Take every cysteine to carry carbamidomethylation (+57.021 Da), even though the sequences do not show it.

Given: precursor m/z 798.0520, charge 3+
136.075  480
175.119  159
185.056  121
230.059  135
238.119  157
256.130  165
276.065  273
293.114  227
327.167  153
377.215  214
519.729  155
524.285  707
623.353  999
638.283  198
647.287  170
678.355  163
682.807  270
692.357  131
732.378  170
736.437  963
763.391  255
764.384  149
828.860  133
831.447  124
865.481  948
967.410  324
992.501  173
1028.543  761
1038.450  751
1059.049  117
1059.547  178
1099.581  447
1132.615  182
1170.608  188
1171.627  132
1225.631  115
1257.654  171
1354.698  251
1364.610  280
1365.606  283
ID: CDPTWHGIAPSAAYEIVFTTR
Assignment confidence: near certain
Modifications: only the fixed ones
Elemental formula: C108H158N28O32S
Share of listed intensity explained: 86%
Cleavages seen: 13 of 20
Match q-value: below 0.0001
Source protein: Transmembrane protein (TGME49_299780, S8G1N9)
Protein positions: 74-94
Organism: Toxoplasma gondii
Precursor neutral mass: 2391.134 Da
Residues whose order the peaks leave open: C1-D2, P3-I8
What each peak is:
175.119: y1
377.215: y3
524.285: y4
623.353: y5
736.437: y6
865.481: y7
1028.543: y8
1099.581: y9
1170.608: y10
1257.654: y11
1354.698: y12
1059.049: y19(2+)
276.065: b2
967.410: b8
1038.450: b9
519.729: b9(2+)
647.287: b12(2+)
1364.610: b13
682.807: b13(2+)
828.860: b15(2+)
638.283: b12-H2O(2+)
238.119: internal APS-H2O
256.130: internal APS
293.114: internal YE
327.167: internal APSA
692.357: internal PTWHGI
136.075: immonium Y
1059.547: y19(2+) M+1
1365.606: b13 M+1

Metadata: Biological source: Toxoplasma gondii ME49. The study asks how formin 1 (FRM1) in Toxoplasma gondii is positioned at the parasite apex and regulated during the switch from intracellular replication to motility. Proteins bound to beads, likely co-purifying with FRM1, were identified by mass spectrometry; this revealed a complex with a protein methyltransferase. Sample conditions: strain: ME49; extract: in-gel tryptic digest. The protein sample was treated with trypsin for digestion. Instrument of acquisition: Orbitrap Eclipse.